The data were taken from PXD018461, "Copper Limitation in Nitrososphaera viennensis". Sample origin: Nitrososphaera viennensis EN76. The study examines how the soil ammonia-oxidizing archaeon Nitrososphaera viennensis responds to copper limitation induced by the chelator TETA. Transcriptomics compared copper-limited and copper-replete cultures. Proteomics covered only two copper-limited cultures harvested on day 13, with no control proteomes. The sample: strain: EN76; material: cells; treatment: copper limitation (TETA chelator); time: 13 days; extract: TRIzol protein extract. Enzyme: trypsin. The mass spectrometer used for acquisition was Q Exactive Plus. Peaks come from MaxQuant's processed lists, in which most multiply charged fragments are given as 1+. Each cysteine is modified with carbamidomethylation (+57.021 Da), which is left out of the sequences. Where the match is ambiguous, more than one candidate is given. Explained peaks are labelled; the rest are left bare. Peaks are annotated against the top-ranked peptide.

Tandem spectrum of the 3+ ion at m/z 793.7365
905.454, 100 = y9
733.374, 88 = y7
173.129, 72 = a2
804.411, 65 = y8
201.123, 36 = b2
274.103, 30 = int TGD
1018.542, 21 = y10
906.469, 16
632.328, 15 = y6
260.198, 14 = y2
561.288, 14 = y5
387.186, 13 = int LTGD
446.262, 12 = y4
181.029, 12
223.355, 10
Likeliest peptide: SLTGDPATTTITAMITATADGELK
Assignment confidence: 0.90
Alternative assignments: none
Elemental formula: C100H171N25O39S
Precursor mass error: -0.4 ppm
Intensity explained: 93%
Bond coverage: 9 of 23
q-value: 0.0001
Source protein: PEFG-CTERM sorting domain-containing protein (NVIE_013530, A0A060HPV9)
Position in protein: 153-176
Taxon: Nitrososphaera viennensis
Precursor neutral mass: 2378.188 Da